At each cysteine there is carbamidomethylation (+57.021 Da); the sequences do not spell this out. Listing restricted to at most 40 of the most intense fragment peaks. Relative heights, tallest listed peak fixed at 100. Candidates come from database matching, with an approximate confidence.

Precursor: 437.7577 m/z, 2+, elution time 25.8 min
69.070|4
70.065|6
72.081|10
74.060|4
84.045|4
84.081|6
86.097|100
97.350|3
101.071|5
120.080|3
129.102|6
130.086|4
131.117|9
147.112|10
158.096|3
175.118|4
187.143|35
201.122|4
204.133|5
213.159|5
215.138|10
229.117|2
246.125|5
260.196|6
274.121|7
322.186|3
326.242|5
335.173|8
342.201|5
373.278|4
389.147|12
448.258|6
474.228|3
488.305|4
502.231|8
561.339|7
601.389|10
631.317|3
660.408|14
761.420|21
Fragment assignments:
84.081: imm. K-NH3
86.097: imm. L/I
129.102: y1-H2O
130.086: y1-NH3
147.112: y1
201.122: internal LD-CO
229.117: internal LD
246.125: a2
260.196: y2
274.121: b2
342.201: internal LDI
373.278: y3
389.147: internal CLD
488.305: y4
502.231: b4
601.389: y5
761.420: y6
First choice: ICLDILK
Confidence: very likely, 85%
Runners-up: LCLDILK (long shot, 5%); LCLDLLK (long shot, 5%)
Mass alone cannot separate the I and L versions.
Theoretical neutral mass: 873.4994 Da
Mass error: +1.7 ppm
Matched intensity: 58%
Precursor neutral mass: 873.501 Da
Order not shown by the fragments: none
Further peaks fit a co-eluting peptide: TLVLLMGK (2+, m/z 437.78): y2 204.133, b2 215.138, y3 335.173, y4 448.258, y5 561.339, y6 660.408

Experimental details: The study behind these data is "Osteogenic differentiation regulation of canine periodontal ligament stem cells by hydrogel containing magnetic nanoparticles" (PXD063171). Organism(s): Canis lupus lupus. Sample conditions: material: periodontal ligament stem cells. Cleaved with trypsin. Instrument | Q Exactive.